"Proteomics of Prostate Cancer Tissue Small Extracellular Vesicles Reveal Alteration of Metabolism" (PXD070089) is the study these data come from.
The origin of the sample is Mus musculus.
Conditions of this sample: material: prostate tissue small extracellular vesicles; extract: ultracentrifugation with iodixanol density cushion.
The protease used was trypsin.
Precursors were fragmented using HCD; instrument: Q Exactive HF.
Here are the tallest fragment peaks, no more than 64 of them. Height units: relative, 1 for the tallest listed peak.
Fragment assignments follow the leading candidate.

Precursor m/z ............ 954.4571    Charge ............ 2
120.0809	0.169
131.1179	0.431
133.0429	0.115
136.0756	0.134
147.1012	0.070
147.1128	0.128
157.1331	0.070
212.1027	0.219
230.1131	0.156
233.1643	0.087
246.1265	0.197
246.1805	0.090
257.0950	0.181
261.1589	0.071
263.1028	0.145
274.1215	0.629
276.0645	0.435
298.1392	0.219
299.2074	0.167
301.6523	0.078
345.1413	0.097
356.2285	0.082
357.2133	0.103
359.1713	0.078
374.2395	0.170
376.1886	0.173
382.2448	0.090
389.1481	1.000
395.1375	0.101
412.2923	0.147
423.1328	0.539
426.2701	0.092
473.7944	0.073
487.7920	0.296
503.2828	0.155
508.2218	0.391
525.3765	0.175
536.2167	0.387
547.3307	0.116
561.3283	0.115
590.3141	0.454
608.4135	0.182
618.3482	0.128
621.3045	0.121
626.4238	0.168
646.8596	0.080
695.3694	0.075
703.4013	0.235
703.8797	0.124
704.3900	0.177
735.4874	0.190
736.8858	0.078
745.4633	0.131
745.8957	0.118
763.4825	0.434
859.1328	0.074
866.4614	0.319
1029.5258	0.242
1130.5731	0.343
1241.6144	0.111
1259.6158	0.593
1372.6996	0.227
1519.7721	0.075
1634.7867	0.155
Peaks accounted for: 389.1481: b3, 274.1215: b2, 1259.6158: y10, 423.1328: int C(+57.02)DF, 590.3141: y5, 276.0645: int C(+57.02)D, 508.2218: a4, 536.2167: b4, 1130.5731: y9, 866.4614: y7, 1029.5258: y8, 703.4013: y6, 1372.6996: y11, 246.1265: a2, 376.1886: int DFI, 374.2395: y3, 120.0809: imm F, 503.2828: y4, 1634.7867: y13, 263.1028: int DF, 136.0756: imm Y, 147.1128: y1, 621.3045: y10-18^2, 133.0429: imm C(cam), 1241.6144: y10-18, 357.2133: y3-17, 345.1413: int SEQ, 246.1805: y2, 233.1643: int FI-28, 356.2285: y3-18, 1519.7721: y12, 261.1589: int FI
Shortlist: {"LC(+57.02)DFIETYYLSEQVK": "almost certain"}
Chemical formula: C87H130N18O28S
Mass error: -1.4 ppm
Share of listed intensity explained: 63%
Cleavages seen: 13 of 14
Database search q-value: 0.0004
Specificity: one end was not made by the enzyme
Order taken from the database: L1-C2